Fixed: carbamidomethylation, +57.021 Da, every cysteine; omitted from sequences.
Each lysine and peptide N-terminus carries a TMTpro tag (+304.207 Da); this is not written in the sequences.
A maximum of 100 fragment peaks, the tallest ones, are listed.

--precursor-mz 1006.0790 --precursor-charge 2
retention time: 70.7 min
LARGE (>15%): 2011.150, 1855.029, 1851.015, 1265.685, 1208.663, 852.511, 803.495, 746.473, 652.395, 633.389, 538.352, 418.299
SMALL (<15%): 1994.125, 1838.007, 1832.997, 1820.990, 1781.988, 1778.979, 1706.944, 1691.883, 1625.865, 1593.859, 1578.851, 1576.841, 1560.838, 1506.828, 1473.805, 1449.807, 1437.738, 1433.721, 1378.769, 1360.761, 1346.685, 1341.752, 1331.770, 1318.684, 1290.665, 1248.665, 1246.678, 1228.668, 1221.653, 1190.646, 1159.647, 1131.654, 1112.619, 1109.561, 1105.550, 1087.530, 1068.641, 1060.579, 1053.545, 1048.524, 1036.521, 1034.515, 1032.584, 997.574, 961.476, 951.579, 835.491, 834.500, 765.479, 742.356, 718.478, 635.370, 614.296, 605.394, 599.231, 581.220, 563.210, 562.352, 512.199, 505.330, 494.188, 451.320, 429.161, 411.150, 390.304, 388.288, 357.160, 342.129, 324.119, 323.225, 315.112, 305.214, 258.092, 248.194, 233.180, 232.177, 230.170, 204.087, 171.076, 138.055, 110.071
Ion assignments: 258.092 (int PC); 305.214 (whole tag); 315.112 (int GPC); 357.160 (int PCV); 390.304 (a1); 418.299 (b1); 451.320 (y1); 505.330 (b2); 538.352 (y2); 562.352 (b3); 605.394 (a4); 633.389 (b4); 635.370 (y3-NH3); 652.395 (y3); 718.478 (a5); 746.473 (b5); 765.479 (y4); 803.495 (b6); 834.500 (y5-H2O); 835.491 (y5-NH3); 852.511 (y5); 951.579 (y6); 997.574 (prec-NH3++); 1032.584 (a8); 1060.579 (b8); 1131.654 (a9); 1159.647 (b9); 1190.646 (y8-H2O); 1208.663 (y8); 1228.668 (b10-H2O); 1246.678 (b10); 1248.665 (y9-NH3); 1265.685 (y9); 1341.752 (b11-H2O); 1360.761 (y10-H2O); 1378.769 (y10); 1449.807 (y11); 1473.805 (b12); 1506.828 (y12); 1560.838 (b13); 1576.841 (y13-NH3); 1593.859 (y13); 2011.150 (prec)
Peptide call: ISGAIGPCVSLNSK
Probability correct: 0.99
Modifications: only the fixed ones | Error: +0.3 ppm | Explained intensity: 73% | Bond coverage: 12 of 13 | Protein's organism: Rattus norvegicus

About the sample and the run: organism=Rattus norvegicus. The sample: material: hippocampus; time: young adult (8 weeks old at start); tmt mix: ethanol gavage and water gavage rats; fraction: 15. The protease here was trypsin. The data come from Q Exactive HF.